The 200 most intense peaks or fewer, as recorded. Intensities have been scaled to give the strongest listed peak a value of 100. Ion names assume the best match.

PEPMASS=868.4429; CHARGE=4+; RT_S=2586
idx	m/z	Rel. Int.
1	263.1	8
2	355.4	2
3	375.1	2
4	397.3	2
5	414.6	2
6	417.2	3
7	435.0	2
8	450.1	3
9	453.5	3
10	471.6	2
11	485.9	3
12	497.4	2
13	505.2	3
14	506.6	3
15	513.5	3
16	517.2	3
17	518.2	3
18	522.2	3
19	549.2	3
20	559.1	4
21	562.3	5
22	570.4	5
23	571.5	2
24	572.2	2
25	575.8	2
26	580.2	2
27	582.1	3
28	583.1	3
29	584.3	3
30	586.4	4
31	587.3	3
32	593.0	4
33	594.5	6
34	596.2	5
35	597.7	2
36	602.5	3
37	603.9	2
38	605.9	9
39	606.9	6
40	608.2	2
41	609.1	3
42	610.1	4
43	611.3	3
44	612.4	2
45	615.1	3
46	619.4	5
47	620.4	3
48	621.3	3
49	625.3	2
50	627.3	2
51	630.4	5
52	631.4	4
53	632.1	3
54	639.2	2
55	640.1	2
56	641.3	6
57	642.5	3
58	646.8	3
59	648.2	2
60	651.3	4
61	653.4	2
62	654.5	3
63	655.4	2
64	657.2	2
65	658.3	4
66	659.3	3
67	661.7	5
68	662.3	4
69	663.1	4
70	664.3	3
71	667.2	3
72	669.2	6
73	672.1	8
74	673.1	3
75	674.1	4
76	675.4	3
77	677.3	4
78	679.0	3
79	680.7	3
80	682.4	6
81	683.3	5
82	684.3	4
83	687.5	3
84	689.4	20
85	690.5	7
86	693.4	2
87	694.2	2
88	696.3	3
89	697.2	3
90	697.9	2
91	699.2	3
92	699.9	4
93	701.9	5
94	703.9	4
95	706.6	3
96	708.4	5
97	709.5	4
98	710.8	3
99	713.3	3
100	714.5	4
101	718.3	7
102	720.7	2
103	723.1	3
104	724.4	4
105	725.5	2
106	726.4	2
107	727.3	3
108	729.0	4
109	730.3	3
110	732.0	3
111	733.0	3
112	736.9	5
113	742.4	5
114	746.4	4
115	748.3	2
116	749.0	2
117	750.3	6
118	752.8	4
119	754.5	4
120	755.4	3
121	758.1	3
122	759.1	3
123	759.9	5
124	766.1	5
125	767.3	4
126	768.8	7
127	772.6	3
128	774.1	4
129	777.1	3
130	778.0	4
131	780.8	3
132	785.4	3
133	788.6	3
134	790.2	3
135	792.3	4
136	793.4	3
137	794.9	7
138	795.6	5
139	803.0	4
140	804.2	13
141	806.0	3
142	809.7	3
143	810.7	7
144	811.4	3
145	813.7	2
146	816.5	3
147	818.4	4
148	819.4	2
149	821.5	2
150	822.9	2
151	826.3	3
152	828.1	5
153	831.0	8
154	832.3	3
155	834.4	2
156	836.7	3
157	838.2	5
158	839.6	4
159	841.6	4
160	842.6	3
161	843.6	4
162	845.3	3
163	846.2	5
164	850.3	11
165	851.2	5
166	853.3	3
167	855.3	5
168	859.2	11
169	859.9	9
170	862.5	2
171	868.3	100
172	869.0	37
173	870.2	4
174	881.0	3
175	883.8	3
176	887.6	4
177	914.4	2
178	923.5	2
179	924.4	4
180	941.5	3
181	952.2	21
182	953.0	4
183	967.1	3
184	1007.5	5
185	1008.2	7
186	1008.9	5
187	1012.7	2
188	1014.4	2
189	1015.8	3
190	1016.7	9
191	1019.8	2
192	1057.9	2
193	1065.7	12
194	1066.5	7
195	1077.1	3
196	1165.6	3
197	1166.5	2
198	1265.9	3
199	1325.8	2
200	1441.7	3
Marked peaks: 689.4: y7+, 804.2: y8+ +D, 923.5: y17++, 952.2: y18++ +G, 1065.7: y20++ +VQ, 1165.6: y22++ +SL, 813.7: b16++, 690.5: y7+ isotope
Best match: LSALQDINSAQSLVQGADEILREQSDPGAFAAR
Match probability: 90%
Not ruled out: none found
Mods: none
Formula: C147H240N44O53
Theoretical neutral mass: 3469.7437 Da
Precursor error: -0.4 ppm
Bond coverage: 6 of 32

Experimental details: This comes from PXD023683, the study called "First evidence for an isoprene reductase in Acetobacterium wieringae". Recorded for this sample: organism: enrichment culture (Acetobacterium wieringae and Comamonas sp.); material: cells; medium: H2/bicarbonate minimal medium; treatment: no isoprene; time: 10 days. Protein cleavage by trypsin. Mass spectrometer Orbitrap Fusion Lumos, fragmentation HCD. MS2 resolution: low (0.5 m/z tolerance).